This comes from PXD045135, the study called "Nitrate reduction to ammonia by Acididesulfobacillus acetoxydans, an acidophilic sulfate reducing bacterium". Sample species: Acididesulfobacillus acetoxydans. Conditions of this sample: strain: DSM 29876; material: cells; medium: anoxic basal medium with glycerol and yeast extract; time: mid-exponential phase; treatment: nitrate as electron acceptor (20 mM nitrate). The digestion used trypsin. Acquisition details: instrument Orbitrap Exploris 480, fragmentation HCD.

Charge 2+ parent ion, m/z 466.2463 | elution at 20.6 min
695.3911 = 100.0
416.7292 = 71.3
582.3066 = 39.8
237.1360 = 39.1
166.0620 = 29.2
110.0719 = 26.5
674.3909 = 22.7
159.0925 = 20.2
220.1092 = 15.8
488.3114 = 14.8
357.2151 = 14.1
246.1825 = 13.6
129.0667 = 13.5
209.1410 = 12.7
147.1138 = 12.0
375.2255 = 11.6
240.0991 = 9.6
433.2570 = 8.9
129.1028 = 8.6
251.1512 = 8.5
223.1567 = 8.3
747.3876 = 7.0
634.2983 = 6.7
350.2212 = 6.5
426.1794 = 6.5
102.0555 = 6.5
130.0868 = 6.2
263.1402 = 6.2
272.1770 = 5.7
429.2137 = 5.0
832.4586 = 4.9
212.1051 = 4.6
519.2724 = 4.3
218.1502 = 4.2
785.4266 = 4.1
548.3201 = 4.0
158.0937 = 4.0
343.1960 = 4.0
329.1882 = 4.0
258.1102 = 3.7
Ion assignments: 147.1138: y1 +K, 246.1825: y2 +V, 375.2255: y3 +E, 488.3114: y4 +I, 674.3909: y5 +W, 258.1102: b2 +EQ, 129.1028: y1-H2O, 130.0868: y1-NH3, 357.2151: y3-H2O, 329.1882: y5-NH3 2+, 785.4266: y6-NH3, 240.0991: b2-H2O, 426.1794: b3-H2O, 102.0555: a1, 429.2137: int. WIE, 159.0925: immonium W
Peptide candidates:
#1 EQWIEVK	90%
Mods: none; Molecular formula: C43H66N10O13; Calculated mass: 930.4811 Da; Error: -3.3 ppm; Taxon: Acididesulfobacillus acetoxydans; Precursor neutral mass: 930.478 Da; Residues whose order the peaks leave open: E1-Q2